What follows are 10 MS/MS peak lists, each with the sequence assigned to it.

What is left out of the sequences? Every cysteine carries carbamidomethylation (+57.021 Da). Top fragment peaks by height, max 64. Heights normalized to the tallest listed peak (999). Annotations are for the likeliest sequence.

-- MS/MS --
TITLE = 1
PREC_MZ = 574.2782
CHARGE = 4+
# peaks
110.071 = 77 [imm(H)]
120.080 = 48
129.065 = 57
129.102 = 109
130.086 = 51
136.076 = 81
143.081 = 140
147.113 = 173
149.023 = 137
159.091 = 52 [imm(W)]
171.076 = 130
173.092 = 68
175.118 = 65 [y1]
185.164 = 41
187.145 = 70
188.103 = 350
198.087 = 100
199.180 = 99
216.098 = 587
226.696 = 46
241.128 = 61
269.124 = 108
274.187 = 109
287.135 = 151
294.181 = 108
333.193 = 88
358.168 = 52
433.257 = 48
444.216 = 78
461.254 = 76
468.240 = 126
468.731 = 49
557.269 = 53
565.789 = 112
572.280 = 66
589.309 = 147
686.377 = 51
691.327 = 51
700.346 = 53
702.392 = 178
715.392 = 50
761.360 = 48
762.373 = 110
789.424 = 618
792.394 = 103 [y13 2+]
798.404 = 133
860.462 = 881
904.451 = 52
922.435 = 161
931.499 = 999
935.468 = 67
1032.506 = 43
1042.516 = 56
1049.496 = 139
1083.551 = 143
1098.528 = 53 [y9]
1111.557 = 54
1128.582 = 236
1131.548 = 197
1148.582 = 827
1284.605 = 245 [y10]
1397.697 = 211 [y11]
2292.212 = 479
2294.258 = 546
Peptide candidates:
- SHSSSPQSVLWNRPQPSEDR (probable, 90%)
Mods: none
Elemental formula: C96H148N32O34
Error: +0.1 ppm
From protein: Phosphatidylinositol-3,5-bisphosphate 3-phosphatase MTMR14 (MTMR14, Q8NCE2)
Taxon: Homo sapiens

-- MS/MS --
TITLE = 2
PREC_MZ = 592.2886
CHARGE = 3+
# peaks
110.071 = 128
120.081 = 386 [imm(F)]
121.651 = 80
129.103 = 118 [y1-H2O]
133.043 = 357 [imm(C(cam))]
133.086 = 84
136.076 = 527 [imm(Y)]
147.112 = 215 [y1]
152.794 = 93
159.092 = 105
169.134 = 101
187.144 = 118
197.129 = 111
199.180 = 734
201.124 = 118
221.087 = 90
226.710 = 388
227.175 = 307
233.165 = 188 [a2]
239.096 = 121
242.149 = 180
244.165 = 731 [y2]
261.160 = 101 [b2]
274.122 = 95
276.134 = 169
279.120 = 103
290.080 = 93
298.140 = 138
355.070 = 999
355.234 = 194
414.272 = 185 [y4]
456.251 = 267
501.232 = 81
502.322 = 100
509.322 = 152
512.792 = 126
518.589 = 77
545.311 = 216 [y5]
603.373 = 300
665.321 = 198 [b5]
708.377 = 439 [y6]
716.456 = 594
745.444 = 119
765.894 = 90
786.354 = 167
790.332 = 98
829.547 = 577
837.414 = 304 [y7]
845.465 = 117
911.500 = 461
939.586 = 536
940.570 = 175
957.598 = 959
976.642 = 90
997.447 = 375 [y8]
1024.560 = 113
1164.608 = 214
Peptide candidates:
- IFFQELCEYMGLPK (secure, 99%)
Mods: only the fixed ones
Elemental formula: C83H123N17O22S2
Error: -1.7 ppm
From protein: Pre-mRNA-splicing factor CWC22 homolog (CWC22, Q9HCG8)
Taxon: Homo sapiens

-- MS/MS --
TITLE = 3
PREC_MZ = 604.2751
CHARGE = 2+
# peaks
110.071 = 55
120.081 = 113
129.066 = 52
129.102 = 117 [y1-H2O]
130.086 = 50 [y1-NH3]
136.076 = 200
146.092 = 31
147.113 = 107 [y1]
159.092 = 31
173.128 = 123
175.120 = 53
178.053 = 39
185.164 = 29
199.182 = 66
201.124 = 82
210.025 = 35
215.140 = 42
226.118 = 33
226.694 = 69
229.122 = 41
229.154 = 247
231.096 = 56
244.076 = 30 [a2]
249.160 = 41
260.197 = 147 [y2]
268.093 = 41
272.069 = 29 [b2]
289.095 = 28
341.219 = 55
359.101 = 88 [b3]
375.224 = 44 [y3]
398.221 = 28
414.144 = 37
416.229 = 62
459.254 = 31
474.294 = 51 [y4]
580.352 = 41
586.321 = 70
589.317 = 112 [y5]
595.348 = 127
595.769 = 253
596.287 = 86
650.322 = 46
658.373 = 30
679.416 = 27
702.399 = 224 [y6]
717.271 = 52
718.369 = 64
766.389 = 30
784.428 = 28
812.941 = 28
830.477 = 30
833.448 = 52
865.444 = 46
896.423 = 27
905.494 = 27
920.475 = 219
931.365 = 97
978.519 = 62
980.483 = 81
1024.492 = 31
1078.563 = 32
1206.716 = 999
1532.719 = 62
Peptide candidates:
- [Gln->pyro-Glu]-QCSM[Oxidation]LDVDLK (probable, 90%)
Mods: cyclisation to pyroglutamate on the N-terminus and oxidation on M4
Elemental formula: C49H82N12O19S2
Error: +7.9 ppm
From protein: Rho-associated protein kinase 1 (ROCK1, Q13464)
Taxon: Homo sapiens

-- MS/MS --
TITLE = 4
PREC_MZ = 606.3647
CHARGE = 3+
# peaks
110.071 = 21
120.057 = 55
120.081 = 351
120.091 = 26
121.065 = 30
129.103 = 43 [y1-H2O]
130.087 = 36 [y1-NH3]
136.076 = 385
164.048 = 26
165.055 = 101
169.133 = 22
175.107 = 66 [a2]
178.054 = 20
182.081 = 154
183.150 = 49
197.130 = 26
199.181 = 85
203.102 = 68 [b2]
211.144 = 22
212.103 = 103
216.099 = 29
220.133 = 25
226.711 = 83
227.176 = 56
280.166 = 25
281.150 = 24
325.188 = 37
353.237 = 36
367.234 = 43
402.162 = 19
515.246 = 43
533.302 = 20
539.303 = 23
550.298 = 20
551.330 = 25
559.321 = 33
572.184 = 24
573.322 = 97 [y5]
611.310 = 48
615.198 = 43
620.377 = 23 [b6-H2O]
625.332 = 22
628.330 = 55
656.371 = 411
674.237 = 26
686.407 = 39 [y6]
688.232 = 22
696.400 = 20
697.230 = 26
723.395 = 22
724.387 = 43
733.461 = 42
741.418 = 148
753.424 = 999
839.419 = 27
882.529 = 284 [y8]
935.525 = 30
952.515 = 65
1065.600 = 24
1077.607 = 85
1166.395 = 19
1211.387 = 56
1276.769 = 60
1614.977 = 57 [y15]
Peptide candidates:
- TTPLKPSPLPVIPDTIK (probable, 90%)
Mods: none
Elemental formula: C85H145N19O24
Error: +0.7 ppm
From protein: E3 ubiquitin-protein ligase HUWE1 (HUWE1, Q7Z6Z7)
Taxon: Homo sapiens

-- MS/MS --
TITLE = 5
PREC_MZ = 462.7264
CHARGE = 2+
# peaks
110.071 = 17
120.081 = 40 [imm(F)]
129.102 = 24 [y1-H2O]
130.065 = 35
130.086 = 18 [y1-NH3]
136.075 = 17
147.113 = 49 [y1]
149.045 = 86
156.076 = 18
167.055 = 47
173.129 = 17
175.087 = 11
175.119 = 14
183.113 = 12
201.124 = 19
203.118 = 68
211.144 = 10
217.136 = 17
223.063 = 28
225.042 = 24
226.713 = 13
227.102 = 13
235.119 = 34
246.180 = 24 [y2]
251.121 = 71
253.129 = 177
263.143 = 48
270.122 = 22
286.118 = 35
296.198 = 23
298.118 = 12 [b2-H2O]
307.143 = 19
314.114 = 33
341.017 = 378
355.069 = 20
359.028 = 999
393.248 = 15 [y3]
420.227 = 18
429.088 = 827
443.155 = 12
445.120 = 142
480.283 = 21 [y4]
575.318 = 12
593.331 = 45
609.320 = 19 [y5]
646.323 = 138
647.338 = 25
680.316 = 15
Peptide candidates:
- EWESFVK (probable, 90%)
Mods: none
Elemental formula: C44H61N9O13
Error: -0.7 ppm
From protein: Ubiquitin carboxyl-terminal hydrolase 33 (USP33, Q8TEY7)
Taxon: Homo sapiens

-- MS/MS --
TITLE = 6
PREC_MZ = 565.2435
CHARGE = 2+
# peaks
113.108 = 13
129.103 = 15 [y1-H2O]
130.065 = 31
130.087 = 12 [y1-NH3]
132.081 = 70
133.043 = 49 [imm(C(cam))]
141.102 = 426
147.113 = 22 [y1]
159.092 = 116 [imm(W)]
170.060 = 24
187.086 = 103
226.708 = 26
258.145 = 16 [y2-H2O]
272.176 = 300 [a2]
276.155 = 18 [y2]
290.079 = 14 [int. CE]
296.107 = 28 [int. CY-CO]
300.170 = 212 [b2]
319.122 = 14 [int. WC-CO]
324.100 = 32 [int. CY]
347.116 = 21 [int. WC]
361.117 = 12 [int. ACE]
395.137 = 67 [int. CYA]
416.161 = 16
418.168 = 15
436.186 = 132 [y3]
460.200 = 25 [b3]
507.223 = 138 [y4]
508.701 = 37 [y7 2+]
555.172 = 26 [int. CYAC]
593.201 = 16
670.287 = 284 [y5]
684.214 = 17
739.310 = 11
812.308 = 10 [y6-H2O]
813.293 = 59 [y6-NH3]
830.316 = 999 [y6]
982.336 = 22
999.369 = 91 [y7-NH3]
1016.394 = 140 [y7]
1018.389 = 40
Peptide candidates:
- LWCYACEK (secure, 99%)
Mods: only the fixed ones
Elemental formula: C50H72N12O14S2
Error: -0.7 ppm
From protein: Ubiquitin carboxyl-terminal hydrolase 20 (USP20, Q9Y2K6)
Taxon: Homo sapiens

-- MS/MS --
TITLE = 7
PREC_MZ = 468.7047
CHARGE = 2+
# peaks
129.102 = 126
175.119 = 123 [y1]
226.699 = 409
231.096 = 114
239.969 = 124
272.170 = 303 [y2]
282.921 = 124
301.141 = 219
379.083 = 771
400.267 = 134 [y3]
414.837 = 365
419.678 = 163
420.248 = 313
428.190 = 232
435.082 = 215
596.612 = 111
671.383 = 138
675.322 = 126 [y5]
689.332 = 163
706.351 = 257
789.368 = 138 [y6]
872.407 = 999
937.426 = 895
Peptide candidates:
- M[Oxidation]NCDKPR (probable, 90%)
Mods: oxidation on M1
Elemental formula: C35H61N13O13S2
Error: -0.5 ppm
From protein: E3 ubiquitin-protein ligase HERC2 (HERC2, O95714)
Taxon: Homo sapiens

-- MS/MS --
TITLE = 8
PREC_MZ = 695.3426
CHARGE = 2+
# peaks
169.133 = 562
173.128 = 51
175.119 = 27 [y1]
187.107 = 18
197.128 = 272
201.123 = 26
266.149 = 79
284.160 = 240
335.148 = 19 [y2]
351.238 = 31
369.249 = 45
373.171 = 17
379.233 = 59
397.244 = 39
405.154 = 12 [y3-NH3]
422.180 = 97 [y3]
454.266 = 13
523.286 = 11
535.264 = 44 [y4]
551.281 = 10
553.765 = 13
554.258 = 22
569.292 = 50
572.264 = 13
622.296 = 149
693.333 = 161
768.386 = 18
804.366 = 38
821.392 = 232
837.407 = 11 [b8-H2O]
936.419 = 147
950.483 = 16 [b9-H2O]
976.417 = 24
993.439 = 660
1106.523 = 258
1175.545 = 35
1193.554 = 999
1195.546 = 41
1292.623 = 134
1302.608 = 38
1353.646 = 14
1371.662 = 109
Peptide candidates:
- QDGLSPKEISCR (probable, 90%)
Mods: only the fixed ones
Elemental formula: C56H96N18O21S
Error: -0.8 ppm
From protein: SH3 and PX domain-containing protein 2B (SH3PXD2B, A1X283)
Taxon: Homo sapiens

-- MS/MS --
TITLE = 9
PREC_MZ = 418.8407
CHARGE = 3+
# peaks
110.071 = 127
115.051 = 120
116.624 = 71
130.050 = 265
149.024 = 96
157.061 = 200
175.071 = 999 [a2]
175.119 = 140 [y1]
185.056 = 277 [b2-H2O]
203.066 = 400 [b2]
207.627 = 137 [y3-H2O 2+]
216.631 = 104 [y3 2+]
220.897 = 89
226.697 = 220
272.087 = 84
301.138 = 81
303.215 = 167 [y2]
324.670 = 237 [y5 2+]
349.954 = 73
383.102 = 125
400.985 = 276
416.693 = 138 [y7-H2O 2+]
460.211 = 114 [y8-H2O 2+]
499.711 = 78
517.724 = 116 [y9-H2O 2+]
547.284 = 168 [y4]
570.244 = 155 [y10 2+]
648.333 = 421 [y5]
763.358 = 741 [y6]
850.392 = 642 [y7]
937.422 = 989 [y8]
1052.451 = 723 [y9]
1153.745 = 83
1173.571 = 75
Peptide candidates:
- DSDSSDTDEKR (secure, 99%)
Mods: none
Elemental formula: C46H75N15O26
Error: -0.4 ppm
From protein: Ubiquitin carboxyl-terminal hydrolase 20 (USP20, Q9Y2K6)
Taxon: Homo sapiens

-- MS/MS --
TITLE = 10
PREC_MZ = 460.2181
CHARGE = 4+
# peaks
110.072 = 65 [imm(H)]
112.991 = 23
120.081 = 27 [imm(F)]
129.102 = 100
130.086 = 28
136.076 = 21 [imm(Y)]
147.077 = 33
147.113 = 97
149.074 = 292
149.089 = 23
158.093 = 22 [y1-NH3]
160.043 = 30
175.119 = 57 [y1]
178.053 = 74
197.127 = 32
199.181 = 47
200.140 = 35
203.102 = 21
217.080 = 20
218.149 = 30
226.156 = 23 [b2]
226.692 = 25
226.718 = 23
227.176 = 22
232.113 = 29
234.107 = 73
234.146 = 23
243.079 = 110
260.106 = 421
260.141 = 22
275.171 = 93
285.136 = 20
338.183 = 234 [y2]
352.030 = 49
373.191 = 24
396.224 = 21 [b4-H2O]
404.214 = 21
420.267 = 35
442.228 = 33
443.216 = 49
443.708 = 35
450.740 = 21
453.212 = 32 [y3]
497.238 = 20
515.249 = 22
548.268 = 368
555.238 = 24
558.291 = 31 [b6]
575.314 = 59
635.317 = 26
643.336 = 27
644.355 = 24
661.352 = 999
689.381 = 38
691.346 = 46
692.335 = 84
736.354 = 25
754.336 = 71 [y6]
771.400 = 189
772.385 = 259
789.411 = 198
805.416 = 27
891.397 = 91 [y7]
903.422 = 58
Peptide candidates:
- KPSTSGQNFHSDVDYR (probable, 90%)
Mods: none
Elemental formula: C78H116N24O28
Error: +2.3 ppm
From protein: OTU domain-containing protein 4 (OTUD4, Q01804)
Taxon: Homo sapiens

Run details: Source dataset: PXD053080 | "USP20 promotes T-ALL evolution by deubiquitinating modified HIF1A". The sample was sourced from Homo sapiens. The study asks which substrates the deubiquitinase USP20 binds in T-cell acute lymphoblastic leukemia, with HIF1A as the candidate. Proteolytic enzyme: trypsin. Spectra from Orbitrap Exploris 480. The peak lists were processed by MaxQuant, which moves fragments of known charge to their 1+ m/z.